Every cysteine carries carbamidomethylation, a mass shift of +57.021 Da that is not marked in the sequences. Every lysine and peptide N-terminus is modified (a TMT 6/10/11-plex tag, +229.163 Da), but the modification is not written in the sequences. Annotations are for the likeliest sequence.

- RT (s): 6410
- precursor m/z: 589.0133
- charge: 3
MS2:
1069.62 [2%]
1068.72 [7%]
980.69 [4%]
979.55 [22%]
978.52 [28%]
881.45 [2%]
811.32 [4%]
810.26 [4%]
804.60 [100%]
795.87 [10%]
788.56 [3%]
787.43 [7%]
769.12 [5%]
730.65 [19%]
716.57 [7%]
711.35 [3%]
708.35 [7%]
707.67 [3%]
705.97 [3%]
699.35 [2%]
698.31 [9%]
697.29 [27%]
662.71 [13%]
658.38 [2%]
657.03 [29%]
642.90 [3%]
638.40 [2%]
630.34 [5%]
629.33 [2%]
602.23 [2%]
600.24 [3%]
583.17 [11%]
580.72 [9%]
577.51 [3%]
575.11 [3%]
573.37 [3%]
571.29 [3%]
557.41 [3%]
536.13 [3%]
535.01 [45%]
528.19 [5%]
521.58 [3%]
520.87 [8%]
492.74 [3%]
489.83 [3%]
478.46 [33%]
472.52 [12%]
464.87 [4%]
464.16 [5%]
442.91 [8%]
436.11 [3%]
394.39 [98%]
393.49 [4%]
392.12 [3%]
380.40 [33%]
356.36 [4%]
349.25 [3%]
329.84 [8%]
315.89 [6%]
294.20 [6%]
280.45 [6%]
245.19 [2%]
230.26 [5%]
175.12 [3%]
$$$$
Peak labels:
  175.12 y1 +R
  600.24 y4 +FFM
  697.29 y5 +P
  349.25 y5++
  881.45 y7 +AL
  978.52 y8 +P
  489.83 y8++
  658.38 b2 +KA
  394.39 b3++ +E
  442.91 b4++ +P
  478.46 b5++ +A
  1068.72 b6 +L
  535.01 b6++
  657.03 b8++ +PF
  730.65 b9++ +F
  795.87 b10++ +M
  580.72 y10-H2O++
  698.31 y5 M+1
  979.55 y8 M+1
  1069.62 b6 M+1
Candidate sequences:
1. KAEPALPFFMR (prob. 99%)
Modifications: only the fixed ones | Formula: C78[13C]8H135N17[15N]2O18S | Calculated mass: 1764.0162 Da | Mass error: +1.0 ppm | Explained intensity: 53% | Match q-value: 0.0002 | Protein: Hydrogenase maturase HydE (PAPYR_4383, M4QSW6) | Organism: Paratrimastix pyriformis | Neutral mass: 1764.018 Da

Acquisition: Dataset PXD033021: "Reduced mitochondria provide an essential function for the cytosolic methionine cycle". Taxonomy: Paratrimastix pyriformis. Digestion: trypsin. Precursors were fragmented using CID; instrument: Orbitrap Fusion. MS2 resolution: low (0.5 m/z tolerance).